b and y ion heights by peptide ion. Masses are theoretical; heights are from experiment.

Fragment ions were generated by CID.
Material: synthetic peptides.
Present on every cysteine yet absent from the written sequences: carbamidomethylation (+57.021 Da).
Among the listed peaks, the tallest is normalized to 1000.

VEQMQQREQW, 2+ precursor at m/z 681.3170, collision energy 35
205.097 41 [y1], 229.118 42 [b2], 333.156 62 [y2]
357.177 126 [b3], 450.721 15 [b7 2+], 462.198 30 [y3]
488.217 61 [b4], 503.232 2 [y7 2+], 515.243 69 [b8 2+]
567.261 293 [y8 2+], 579.272 1000 [b9 2+], 616.276 108 [b5]
618.299 198 [y4], 631.783 31 [y9 2+], 744.334 95 [b6]
746.358 192 [y5], 874.417 161 [y6], 900.436 146 [b7]
1005.457 101 [y7], 1029.478 233 [b8], 1133.516 47 [y8]
1157.537 127 [b9], 1262.558 1 [y9]

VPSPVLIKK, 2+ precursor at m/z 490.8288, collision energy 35
147.113 18 [y1], 197.128 42 [b2], 251.192 3 [y4 2+]
275.208 27 [y2], 284.160 38 [b3], 300.726 1 [y5 2+]
349.252 18 [y6 2+], 381.213 6 [b4], 388.292 10 [y3]
392.768 157 [y7 2+], 417.776 3 [b8 2+], 441.295 1000 [y8 2+]
480.282 6 [b5], 501.376 11 [y4], 593.366 9 [b6]
600.444 7 [y5], 697.497 150 [y6], 706.450 52 [b7]
784.529 205 [y7], 834.545 76 [b8], 881.582 60 [y8]

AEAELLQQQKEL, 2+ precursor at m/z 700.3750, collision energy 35
201.087 9 [b2], 261.145 29 [y2], 272.124 24 [b3]
387.211 3 [y6 2+], 389.239 83 [y3], 401.167 41 [b4]
500.295 26 [y8 2+], 514.251 124 [b5], 517.298 43 [y4]
564.817 4 [y9 2+], 570.306 77 [b10 2+], 600.335 59 [y10 2+]
627.335 273 [b6], 634.828 1000 [b11 2+], 645.357 72 [y5]
664.856 4 [y11 2+], 755.393 167 [b7], 773.415 99 [y6]
883.452 77 [b8], 886.499 75 [y7], 999.583 43 [y8]
1011.511 168 [b9], 1128.626 16 [y9], 1139.605 138 [b10]
1199.663 15 [y10], 1268.648 20 [b11], 1328.706 1 [y11]

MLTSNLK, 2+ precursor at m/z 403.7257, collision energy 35
147.113 6 [y1], 231.140 1 [y4 2+], 245.132 295 [b2]
260.197 7 [y2], 281.663 2 [y5 2+], 338.205 7 [y6 2+]
346.180 23 [b3], 374.240 11 [y3], 433.212 1 [b4]
461.272 54 [y4], 547.254 3 [b5], 562.320 1000 [y5]
660.339 5 [b6], 675.404 178 [y6]

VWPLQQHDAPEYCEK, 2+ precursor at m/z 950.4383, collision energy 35
276.155 1 [y2], 286.155 7 [b2], 383.208 3 [b3]
436.186 16 [y3], 445.238 1 [b7 2+], 496.292 3 [b4]
538.270 2 [b9 2+], 574.737 2 [y9 2+], 599.249 39 [y4]
624.350 7 [b5], 638.767 1 [y10 2+], 651.317 1 [b11 2+]
702.796 7 [y11 2+], 728.292 6 [y5], 752.409 11 [b6]
759.338 15 [y12 2+], 807.865 1000 [y13 2+], 812.864 3 [b13 2+]
825.345 106 [y6], 877.386 11 [b14 2+], 889.468 23 [b7]
896.382 96 [y7], 900.904 43 [y14 2+], 1004.495 48 [b8]
1011.409 42 [y8], 1075.532 70 [b9], 1148.468 59 [y9]
1172.585 2 [b10], 1276.526 27 [y10], 1301.627 26 [b11]
1404.585 13 [y11], 1464.691 14 [b12], 1517.669 6 [y12]
1614.722 29 [y13], 1624.721 5 [b13], 1753.764 3 [b14]

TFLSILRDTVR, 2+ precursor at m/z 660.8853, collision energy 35
249.123 153 [b2], 274.187 32 [y2], 323.685 5 [y5 2+]
362.207 37 [b3], 375.235 700 [y3], 380.227 17 [y6 2+]
416.258 2 [b7 2+], 436.769 30 [y7 2+], 449.239 29 [b4]
480.285 41 [y8 2+], 490.262 157 [y4], 524.295 6 [b9 2+]
536.827 76 [y9 2+], 562.324 13 [b5], 573.830 5 [b10 2+]
610.362 34 [y10 2+], 646.363 60 [y5], 675.408 6 [b6]
759.447 24 [y6], 831.509 96 [b7], 872.531 12 [y7]
946.536 1000 [b8], 959.563 31 [y8], 1047.583 75 [b9]
1072.647 12 [y9], 1146.652 244 [b10]

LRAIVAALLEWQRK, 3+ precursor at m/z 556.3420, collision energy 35
171.118 15 [b3 2+], 216.140 20 [y3 2+], 270.192 54 [b2]
277.195 27 [b5 2+], 303.214 111 [y2], 309.180 147 [y4 2+]
341.230 69 [b3], 348.232 118 [b7 2+], 373.701 79 [y5 2+]
404.774 97 [b8 2+], 430.243 399 [y6 2+], 431.272 296 [y3]
454.314 255 [b4], 486.785 707 [y7 2+], 522.303 240 [y8 2+]
525.837 293 [b10 2+], 607.356 93 [y10 2+], 617.352 760 [y4]
624.419 298 [b6], 695.456 1000 [b7], 699.417 271 [y12 2+]
746.394 970 [y5], 760.957 327 [b13 2+], 777.467 45 [y13 2+]
808.540 948 [b8], 859.478 444 [y6], 921.624 171 [b9]
972.562 49 [y7], 1043.600 17 [y8], 1050.667 183 [b10]
1114.637 12 [y9], 1236.746 4 [b11], 1326.789 3 [y11]
1364.805 1 [b12]